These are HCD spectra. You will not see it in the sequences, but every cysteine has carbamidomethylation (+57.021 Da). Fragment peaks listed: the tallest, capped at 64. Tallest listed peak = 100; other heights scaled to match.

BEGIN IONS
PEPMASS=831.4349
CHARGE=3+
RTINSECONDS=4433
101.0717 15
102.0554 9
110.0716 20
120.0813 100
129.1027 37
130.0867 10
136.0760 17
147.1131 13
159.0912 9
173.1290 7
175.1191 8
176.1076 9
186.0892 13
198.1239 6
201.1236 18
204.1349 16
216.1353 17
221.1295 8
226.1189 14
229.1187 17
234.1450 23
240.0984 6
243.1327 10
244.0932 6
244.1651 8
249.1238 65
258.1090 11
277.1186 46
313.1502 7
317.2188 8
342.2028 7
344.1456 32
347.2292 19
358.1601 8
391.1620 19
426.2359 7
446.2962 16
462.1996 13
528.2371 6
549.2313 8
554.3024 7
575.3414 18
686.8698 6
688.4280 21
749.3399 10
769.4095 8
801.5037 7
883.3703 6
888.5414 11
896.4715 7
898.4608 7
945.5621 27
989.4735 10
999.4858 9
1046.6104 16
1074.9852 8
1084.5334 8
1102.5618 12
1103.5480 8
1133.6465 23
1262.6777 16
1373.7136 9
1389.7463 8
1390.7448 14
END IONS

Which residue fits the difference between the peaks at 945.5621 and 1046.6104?
The residue mass of threonine (T) is 101.0477, which matches the gap of 101.0483.

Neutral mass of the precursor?
By the relation M = (m/z − 1.00728) × 3, M is 2491.283 Da.

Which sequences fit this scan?
FENASKPQSIQESTGSIIEVLSK - near certain, 99%

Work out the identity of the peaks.
120.0813 -> immonium F | 249.1238 -> a2 | 277.1186 -> b2 | 129.1027 -> y1-H2O | 945.5621 -> y9 | 1133.6465 -> y11 | 234.1450 -> y2 | 688.4280 -> y6 | 347.2292 -> y3 | 391.1620 -> b3 | 575.3414 -> y5 | 201.1236 -> int. SI | 229.1187 -> int. EV | 216.1353 -> y2-H2O | 1262.6777 -> y12 | 1046.6104 -> y10 | 446.2962 -> y4 | 101.0717 -> immonium Q | 226.1189 -> int. PQ | 1390.7448 -> y13 | 147.1131 -> y1 | 462.1996 -> b4 | 186.0892 -> int. NA | 1102.5618 -> b10 | 888.5414 -> y8 | 258.1090 -> int. QE | 130.0867 -> y1-NH3 | 243.1327 -> int. IE | 989.4735 -> b9 | 102.0554 -> immonium E | 1373.7136 -> y13-NH3 | 549.2313 -> b5 | 173.1290 -> int. SI-CO | 801.5037 -> y7 | 342.2028 -> int. IEV | 426.2359 -> int. PQSI | 313.1502 -> int. PQS | 244.0932 -> int. EN | 240.0984 -> int. QE-H2O | 686.8698 -> y13-H2O++ | 198.1239 -> int. PQ-CO

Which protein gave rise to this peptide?
Peroxisomal multifunctional enzyme type 2 (HSD17B4, P51659), residues 279 to 301.

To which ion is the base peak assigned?
Peak m/z 120.0813 -> immonium F: the immonium ion of phenylalanine.